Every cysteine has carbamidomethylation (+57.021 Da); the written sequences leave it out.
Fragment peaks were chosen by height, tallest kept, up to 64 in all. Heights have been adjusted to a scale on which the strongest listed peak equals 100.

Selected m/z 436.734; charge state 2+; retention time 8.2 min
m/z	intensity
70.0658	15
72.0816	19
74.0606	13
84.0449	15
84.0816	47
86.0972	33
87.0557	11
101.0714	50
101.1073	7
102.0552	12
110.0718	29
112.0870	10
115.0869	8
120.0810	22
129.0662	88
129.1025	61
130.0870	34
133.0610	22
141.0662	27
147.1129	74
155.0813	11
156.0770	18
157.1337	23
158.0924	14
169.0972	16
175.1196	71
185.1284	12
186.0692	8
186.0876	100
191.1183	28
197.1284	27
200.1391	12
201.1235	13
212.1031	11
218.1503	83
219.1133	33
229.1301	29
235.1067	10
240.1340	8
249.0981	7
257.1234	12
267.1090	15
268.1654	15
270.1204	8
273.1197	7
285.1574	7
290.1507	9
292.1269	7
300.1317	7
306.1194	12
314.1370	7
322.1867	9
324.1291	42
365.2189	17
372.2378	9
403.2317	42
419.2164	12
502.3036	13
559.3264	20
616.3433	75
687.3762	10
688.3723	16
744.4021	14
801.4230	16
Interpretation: AGGAGGVGQAK, probability 99%
Elemental formula: C35H61N13O13 | Explained intensity: 56% | Cleavages seen: 9 of 10 | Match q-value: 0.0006 | From protein: Probable small nuclear ribonucleoprotein-associated protein B (snr-2, P91918) | Neutral mass: 871.453 Da
Peak labels:
72.0816 Imm-V
84.0449 Imm-Q-NH3
84.0816 Imm-K-NH3
101.0714 a_2
101.1073 Imm-K
129.0662 b_2
129.1025 y_1-H2O
130.0870 y_1-NH3
147.1129 y_1
158.0924 a_3
186.0876 b_3
200.1391 y_2-H2O
201.1235 y_2-NH3
218.1503 y_2
229.1301 a_4
257.1234 b_4
285.1574 int. VGQ
403.2317 y_4
502.3036 y_5
559.3264 y_6
616.3433 y_7
687.3762 y_8
744.4021 y_9
801.4230 y_10

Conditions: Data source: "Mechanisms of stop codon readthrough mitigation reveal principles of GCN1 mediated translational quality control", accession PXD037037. Organisms in this study: Caenorhabditis elegans and Homo sapiens. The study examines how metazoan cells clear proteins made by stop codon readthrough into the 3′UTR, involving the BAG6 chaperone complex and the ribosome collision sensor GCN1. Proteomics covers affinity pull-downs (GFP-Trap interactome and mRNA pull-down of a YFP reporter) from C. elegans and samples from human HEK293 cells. The peptides result from digestion with trypsin. The spectra come from Q Exactive HF, and fragmentation was by HCD.